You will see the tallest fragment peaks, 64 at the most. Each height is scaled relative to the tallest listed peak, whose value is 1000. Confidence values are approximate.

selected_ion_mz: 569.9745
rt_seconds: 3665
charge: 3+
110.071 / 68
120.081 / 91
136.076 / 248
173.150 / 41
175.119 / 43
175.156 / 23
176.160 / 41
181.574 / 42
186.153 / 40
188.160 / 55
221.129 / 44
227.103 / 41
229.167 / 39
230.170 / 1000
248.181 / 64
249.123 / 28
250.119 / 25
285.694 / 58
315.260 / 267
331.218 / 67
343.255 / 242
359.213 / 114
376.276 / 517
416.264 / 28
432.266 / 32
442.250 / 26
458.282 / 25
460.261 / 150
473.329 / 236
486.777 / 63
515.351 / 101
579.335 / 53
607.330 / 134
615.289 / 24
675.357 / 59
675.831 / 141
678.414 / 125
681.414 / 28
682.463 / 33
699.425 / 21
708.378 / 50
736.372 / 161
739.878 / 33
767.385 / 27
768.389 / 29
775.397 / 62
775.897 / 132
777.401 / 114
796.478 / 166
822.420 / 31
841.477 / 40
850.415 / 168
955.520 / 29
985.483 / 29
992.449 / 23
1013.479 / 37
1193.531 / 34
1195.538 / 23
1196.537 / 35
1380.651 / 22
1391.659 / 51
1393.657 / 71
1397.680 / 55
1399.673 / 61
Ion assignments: {"y1": 376.28, "y5 2+": 486.78, "y8 2+": 675.36, "b1": 359.21, "b2": 460.26, "b3": 607.33, "b4": 736.37, "b5": 850.42, "b6": 1013.48, "y2-NH3": 515.35, "y3-NH3": 678.41, "y4-NH3": 841.48, "y5-NH3": 955.52, "b2-H2O": 442.25, "a1": 331.22, "a2": 432.27, "a3": 579.34, "a4": 708.38, "a5": 822.42, "a6": 985.48, "immonium F": 120.08, "immonium Y": 136.08, "whole tag": 230.17}
Hits:
#1 [+229.1629]-ETFENYYRK[+229.1629] [confident]
Elemental formula: C73[13C]8H120N16[15N]2O22
Cleavages seen: 7 of 8
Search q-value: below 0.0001
Observed mass: 1706.902 Da
Stretches of unproven order: Y7-R8

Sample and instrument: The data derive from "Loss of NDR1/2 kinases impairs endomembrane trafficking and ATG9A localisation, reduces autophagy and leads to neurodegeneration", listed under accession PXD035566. Source organism: Mus musculus. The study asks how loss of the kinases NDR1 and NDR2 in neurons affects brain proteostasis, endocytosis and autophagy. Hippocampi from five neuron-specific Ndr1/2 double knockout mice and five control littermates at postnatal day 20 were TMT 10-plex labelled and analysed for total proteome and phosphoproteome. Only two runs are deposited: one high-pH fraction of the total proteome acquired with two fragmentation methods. Sample details: strain: C57BL/6J background; material: hippocampus; time: postnatal day 20; extract: total proteome (phospho-enrichment flow-through), high-pH reversed-phase fraction; tmt mix: 5 control and 5 Ndr1/2 double knockout hippocampi; fraction: high-pH fraction 4. The proteins were cleaved with trypsin. Spectra from Orbitrap Eclipse, fragmentation method HCD.